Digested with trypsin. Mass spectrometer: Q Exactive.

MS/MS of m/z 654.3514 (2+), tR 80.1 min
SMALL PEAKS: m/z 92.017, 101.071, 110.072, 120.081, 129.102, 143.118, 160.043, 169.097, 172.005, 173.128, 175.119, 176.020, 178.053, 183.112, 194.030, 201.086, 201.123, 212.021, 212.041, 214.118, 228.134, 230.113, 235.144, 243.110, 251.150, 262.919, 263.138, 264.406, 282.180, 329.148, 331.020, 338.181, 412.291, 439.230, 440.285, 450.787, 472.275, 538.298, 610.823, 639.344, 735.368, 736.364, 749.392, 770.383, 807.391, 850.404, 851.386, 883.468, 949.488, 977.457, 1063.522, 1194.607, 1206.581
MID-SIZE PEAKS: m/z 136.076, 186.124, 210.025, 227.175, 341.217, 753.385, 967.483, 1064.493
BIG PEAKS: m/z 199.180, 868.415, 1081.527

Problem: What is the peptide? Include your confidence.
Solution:
- LLNVDNTVTYR, confident

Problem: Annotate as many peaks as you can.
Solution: {"136.076": "imm(Y)", "173.128": "int. TV-CO", "175.119": "y1", "183.112": "int. TV-H2O", "186.124": "int. NV-CO", "199.180": "a2", "201.123": "int. TV", "214.118": "int. NV", "227.175": "b2", "228.134": "int. LN", "338.181": "y2", "341.217": "b3", "412.291": "a4", "439.230": "y3", "440.285": "b4", "538.298": "y4", "639.344": "y5", "736.364": "y6-NH3", "753.385": "y6", "850.404": "y7-H2O", "851.386": "y7-NH3", "868.415": "y7", "967.483": "y8", "1063.522": "y9-H2O", "1064.493": "y9-NH3", "1081.527": "y9", "1194.607": "y10"}

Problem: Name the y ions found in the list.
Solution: y1, y2, y3, y4, y5, y6, y7, y8, y9 and y10.

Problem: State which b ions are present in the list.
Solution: b2, b3 and b4.

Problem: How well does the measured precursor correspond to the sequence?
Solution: Theoretical m/z 654.3513; mass error +0.1 ppm.